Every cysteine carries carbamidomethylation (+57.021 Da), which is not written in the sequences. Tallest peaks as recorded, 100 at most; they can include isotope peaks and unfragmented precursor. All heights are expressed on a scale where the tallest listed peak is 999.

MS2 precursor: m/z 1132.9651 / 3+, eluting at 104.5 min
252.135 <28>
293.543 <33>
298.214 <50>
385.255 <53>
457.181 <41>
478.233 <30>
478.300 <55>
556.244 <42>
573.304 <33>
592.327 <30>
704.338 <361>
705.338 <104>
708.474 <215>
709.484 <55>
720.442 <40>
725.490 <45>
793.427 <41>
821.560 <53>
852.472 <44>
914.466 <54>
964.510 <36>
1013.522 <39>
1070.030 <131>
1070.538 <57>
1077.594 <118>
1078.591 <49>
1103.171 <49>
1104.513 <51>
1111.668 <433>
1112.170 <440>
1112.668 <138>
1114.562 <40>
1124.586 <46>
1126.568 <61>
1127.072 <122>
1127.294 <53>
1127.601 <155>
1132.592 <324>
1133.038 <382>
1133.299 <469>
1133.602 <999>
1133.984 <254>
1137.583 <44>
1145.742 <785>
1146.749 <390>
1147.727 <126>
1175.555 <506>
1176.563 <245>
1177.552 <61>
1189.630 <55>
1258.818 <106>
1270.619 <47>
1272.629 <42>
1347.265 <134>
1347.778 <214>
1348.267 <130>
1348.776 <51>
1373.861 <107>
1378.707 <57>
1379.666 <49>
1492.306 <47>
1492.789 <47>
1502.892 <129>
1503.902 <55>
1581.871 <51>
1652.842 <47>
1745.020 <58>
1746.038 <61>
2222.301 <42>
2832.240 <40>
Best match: KGSAASAMPTAMAPPGLINKEDIPQVLPILPLR
Confidence: 90%
Formula: C152H258N40O43S2
Calculated monoisotopic mass: 3395.8673 Da
Precursor mass error: +1.8 ppm
Intensity explained: 56%
Precursor neutral mass: 3395.873 Da
Stretches of unproven order: K1-A7, P9-M12, P14-I18, N19-K20, P24-V26, P28-L30, P31-R33
Fragment matches: 252.135: internal PPG, 385.255: y3, 478.233: b11-H2O++, 478.300: internal PPGLI, 573.304: b7, 704.338: b8, 705.338: b8 isotope, 708.474: y6, 709.484: y6 isotope, 821.560: y7, 1070.030: b22++, 1070.538: b22++ isotope, 1103.171: y20-NH3++, 1104.513: b12, 1111.668: y20++, 1112.170: y20++ isotope, 1112.668: y20++ 2nd isotope, 1126.568: b23++, 1127.072: b23++ isotope, 1127.294: parent-NH3+++, 1145.742: y10, 1146.749: y10 isotope, 1175.555: b13, 1176.563: b13 isotope, 1258.818: y11, 1347.265: y25++, 1347.778: y25++ isotope, 1373.861: y12, 1502.892: y13, 1503.902: y13 isotope, 1652.842: b18, 1745.020: y15, 1746.038: y15 isotope, 2222.301: y20

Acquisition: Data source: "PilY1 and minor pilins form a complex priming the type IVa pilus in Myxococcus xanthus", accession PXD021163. Sample from Myxococcus xanthus DK 1622. Sample details: strain: DK1622 derivative. Proteolytic enzyme: trypsin. The measurements were made on Q Exactive.